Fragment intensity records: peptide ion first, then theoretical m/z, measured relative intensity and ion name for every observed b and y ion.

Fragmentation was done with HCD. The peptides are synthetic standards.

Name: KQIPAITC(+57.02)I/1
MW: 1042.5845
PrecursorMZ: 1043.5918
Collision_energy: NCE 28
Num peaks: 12
257.161 1 b2
292.133 4 y2
370.245 12 b3
393.180 12 y3
506.264 3 y4
538.335 14 b5
651.419 36 b6
674.354 100 y6
752.466 14 b7
787.438 18 y7
912.497 10 b8
915.497 2 y8

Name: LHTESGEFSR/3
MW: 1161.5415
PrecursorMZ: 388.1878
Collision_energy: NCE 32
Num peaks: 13
175.119 30 y1
205.113 8 y3++
251.150 47 b2
262.151 61 y2
352.198 15 b3
409.219 100 y3
481.241 9 b4
538.262 18 y4
568.273 3 b5
595.283 13 y5
625.294 11 b6
682.315 3 y6
754.337 5 b7

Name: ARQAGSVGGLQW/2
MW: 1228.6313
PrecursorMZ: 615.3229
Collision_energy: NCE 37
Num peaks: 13
205.097 23 y1
228.146 4 b2
333.156 6 y2
356.204 4 b3
364.196 2 b8++
427.241 3 b4
484.263 5 b5
571.295 17 b6
670.363 12 b7
727.385 12 b8
784.406 100 b9
897.490 33 b10
1025.549 24 b11

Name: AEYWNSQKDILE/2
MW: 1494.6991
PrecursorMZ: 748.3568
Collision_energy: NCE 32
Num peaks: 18
148.060 78 y1
201.087 95 b2
261.145 100 y2
364.150 41 b3
550.230 16 b4
561.746 18 b9++
617.350 21 y5
664.273 7 b5
745.409 6 y6
751.305 8 b6
832.441 15 y7
879.363 8 b7
946.484 22 y8
1122.485 98 b9
1132.563 14 y9
1235.569 42 b10
1295.627 4 y10
1348.653 2 b11

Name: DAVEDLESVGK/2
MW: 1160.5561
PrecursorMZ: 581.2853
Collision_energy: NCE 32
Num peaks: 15
147.113 12 y1
187.071 74 b2
204.134 25 y2
286.140 24 b3
303.203 12 y3
390.235 25 y4
415.182 4 b4
488.253 5 y9++
519.277 18 y5
530.209 2 b5
632.361 23 y6
643.293 1 b6
747.388 65 y7
876.431 100 y8
975.499 27 y9

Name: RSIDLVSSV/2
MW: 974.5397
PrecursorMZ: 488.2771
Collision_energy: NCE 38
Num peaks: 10
118.086 19 y1
205.118 28 y2
244.140 1 b2
292.150 3 y3
357.224 3 b3
472.251 100 b4
585.336 77 b5
684.404 20 b6
771.436 7 b7
858.468 3 b8

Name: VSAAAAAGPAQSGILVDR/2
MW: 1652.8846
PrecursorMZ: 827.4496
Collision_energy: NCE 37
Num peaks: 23
175.119 51 y1
187.108 8 b2
258.145 22 b3
290.146 13 y2
329.182 14 b4
389.214 10 y3
400.219 12 b5
471.256 8 b6
502.298 15 y4
528.296 5 y10++
556.807 1 y11++
615.382 4 y5
672.404 15 y6
759.436 24 y7
887.495 11 y8
958.532 9 y9
1055.584 67 y10
1112.606 100 y11
1183.643 62 y12
1254.680 40 y13
1325.717 18 y14
1396.754 4 y15
1467.791 2 y16

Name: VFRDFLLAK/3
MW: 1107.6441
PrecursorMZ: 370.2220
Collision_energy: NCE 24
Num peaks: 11
147.113 12 y1
166.121 1 y3++
218.150 14 y2
259.640 2 b4++
331.234 16 y3
431.761 10 y7++
444.318 5 y4
505.295 100 y8++
518.272 3 b4
665.341 16 b5
778.425 7 b6

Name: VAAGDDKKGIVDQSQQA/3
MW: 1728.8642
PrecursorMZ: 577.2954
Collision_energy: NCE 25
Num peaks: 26
171.113 86 b2
218.114 26 y2
242.150 14 b3
299.171 3 b4
346.172 2 y3
414.198 5 b5
433.204 2 y4
527.798 4 b11++
529.225 6 b6
561.263 3 y5
585.312 8 b12++
601.330 3 y11++
649.341 13 b13++
658.844 6 y12++
676.290 2 y6
692.857 25 b14++
716.357 7 y13++
744.868 18 y14++
756.886 97 b15++
780.387 100 y15++
785.415 3 b8
815.905 42 y16++
820.916 21 b16++
955.521 2 b10
1054.589 2 b11
1169.616 1 b12

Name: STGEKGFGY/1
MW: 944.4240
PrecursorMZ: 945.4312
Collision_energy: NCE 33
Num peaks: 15
182.081 4 y1
189.087 22 b2
239.103 7 y2
246.108 14 b3
375.151 55 b4
386.171 6 y3
443.193 3 y4
503.246 25 b5
560.267 76 b6
571.287 100 y5
700.330 7 y6
707.336 59 b7
757.352 26 y7
764.357 21 b8
858.399 4 y8

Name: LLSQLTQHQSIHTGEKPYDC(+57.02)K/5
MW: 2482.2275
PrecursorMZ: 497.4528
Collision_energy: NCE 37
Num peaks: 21
147.113 22 y1
227.175 17 b2
307.143 100 y2
341.647 10 y5++
422.170 19 y3
549.250 12 y9++
567.267 6 y14+++
585.234 15 y4
617.780 9 y10++
643.635 5 y16+++
681.330 5 y17+++
682.286 70 y5
717.838 4 y12++
781.867 7 y13++
810.381 7 y6
850.396 16 y14++
939.424 4 y7
996.445 11 y8
1097.493 15 y9
1234.552 7 y10
1434.668 3 y12

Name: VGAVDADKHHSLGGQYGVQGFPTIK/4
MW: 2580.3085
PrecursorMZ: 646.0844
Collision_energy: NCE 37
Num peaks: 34
147.113 18 y1
157.097 34 b2
228.134 59 b3
229.652 6 y4++
260.197 22 y2
327.203 6 b4
361.245 14 y3
395.727 2 y7++
442.230 9 b5
458.297 100 y4
491.580 1 b15+++
559.273 7 b11++
605.366 11 y5
609.316 6 y17+++
615.815 6 b12++
628.294 8 b7
644.326 7 b13++
662.387 62 y6
672.836 16 b14++
736.866 72 b15++
752.378 1 y21+++
756.389 3 b8
790.446 38 y7
818.397 6 b16++
846.908 32 b17++
889.514 7 y8
893.448 1 b9
896.442 4 b18++
946.536 7 y9
960.472 5 b19++
1030.506 5 b10
1117.538 2 b11
1287.644 1 b13
1344.666 1 b14

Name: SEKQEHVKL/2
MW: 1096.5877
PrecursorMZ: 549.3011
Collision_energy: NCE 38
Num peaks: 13
132.102 7 y1
217.082 29 b2
260.197 100 y2
359.265 13 y3
370.172 14 b6++
441.264 15 y7++
473.235 18 b4
496.324 24 y4
625.367 10 y5
739.337 49 b6
753.425 22 y6
838.405 37 b7
881.520 23 y7